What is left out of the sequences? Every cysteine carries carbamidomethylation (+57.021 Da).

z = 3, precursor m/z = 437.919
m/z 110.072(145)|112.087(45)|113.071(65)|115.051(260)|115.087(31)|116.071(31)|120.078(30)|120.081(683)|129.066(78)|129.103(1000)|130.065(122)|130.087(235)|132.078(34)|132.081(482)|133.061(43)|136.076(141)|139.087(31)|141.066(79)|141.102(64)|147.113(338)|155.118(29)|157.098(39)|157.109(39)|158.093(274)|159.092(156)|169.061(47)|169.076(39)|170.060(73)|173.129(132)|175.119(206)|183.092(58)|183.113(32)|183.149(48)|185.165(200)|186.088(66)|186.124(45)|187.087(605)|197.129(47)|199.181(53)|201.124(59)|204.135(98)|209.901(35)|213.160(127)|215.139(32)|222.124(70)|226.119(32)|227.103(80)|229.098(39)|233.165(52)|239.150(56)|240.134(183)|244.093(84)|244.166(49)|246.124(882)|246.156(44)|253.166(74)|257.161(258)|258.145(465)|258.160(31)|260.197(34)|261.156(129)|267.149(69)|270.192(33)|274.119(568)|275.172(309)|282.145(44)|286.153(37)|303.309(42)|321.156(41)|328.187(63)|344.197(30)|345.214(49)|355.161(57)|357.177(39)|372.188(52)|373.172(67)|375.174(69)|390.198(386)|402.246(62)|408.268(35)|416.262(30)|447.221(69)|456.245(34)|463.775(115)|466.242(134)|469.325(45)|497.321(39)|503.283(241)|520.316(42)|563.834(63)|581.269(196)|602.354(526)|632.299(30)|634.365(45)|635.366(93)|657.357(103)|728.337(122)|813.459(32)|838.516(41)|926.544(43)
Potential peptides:
  NASLIRPLGEGGK, very high
Modifications: none | Matched intensity: 30% | Bonds covered: 10 of 12 | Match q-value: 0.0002 | Organism: Mus musculus
Identified fragments: y1 147.11; y2 204.14; y3 261.16; y4 390.20; y5 447.22; y7 657.36; y8 813.46; y9 926.54; y9++ 463.78; y10++ 520.32; y11++ 563.83; b2 186.09; y1-H2O 129.10; y1-NH3 130.09; y2-H2O 186.12; y4-H2O 372.19; y4-NH3 373.17; y4-NH3++ 187.09; b2-NH3 169.06; a2 158.09; internal GEG 244.09; internal LGEG 357.18; Imm-R-NH3 112.09

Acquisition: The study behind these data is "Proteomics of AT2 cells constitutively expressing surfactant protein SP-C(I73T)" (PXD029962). The biological material was derived from Mus musculus. Digestion of the proteins employed trypsin. Instrument = Q Exactive HF; fragmentation = HCD.